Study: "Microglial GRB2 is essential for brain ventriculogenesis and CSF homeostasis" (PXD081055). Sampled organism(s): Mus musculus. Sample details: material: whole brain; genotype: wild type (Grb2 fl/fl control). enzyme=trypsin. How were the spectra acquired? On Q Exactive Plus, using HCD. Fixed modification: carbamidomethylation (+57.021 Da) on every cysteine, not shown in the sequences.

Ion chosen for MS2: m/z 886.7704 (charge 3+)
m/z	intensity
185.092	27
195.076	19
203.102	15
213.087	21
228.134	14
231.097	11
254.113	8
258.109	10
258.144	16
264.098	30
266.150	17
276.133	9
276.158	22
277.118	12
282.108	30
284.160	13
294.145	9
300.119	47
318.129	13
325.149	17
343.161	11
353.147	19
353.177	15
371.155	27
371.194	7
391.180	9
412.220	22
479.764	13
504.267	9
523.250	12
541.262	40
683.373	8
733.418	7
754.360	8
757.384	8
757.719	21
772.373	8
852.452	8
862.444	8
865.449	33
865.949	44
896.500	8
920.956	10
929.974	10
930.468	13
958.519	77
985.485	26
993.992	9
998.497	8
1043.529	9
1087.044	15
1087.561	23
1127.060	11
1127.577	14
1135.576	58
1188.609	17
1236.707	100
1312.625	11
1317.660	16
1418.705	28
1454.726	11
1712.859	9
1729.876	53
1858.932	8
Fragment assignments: y2 = 276.16; y3 = 391.18; y4 = 504.27; y6 = 733.42; y8 = 958.52; y8^2 = 479.76; y9 = 1087.56; y10 = 1188.61; y11 = 1317.66; y12 = 1418.71; y15 = 1729.88; y15^2 = 865.45; y16 = 1858.93; y16^2 = 929.97; y17^2 = 993.99; y18^2 = 1043.53; y19^2 = 1087.04; y20^2 = 1135.58; b2 = 231.10; b3 = 318.13; y2-H2O = 258.14; y13-H2O^2 = 757.38; y15-NH3 = 1712.86; y16-H2O^2 = 920.96; y17-NH3^2 = 985.49; y20-NH3^2 = 1127.06; b2-H2O = 213.09; b3-H2O = 300.12; b4-H2O = 371.16; a2 = 203.10; PS internal = 185.09; VQ internal = 228.13; QE internal = 258.11; PSV-H2O internal = 266.15; PSV internal = 284.16; SAPS internal = 343.16; PSVQ internal = 412.22; PSVQE internal = 541.26; PQTKLD internal = 683.37; y15^2 iso1 = 865.95
Peptide call: ETSAPSVQEPTLTETEPQTKLDEK
Match confidence: firm, 99%
Error: -1.0 ppm
Bond coverage: 17 of 23
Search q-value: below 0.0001
Organism: Mus musculus
Measured neutral mass: 2657.289 Da
Residues whose order the peaks leave open: E1-T2, P10-L12, P17-Q18, T19-K20, E23-K24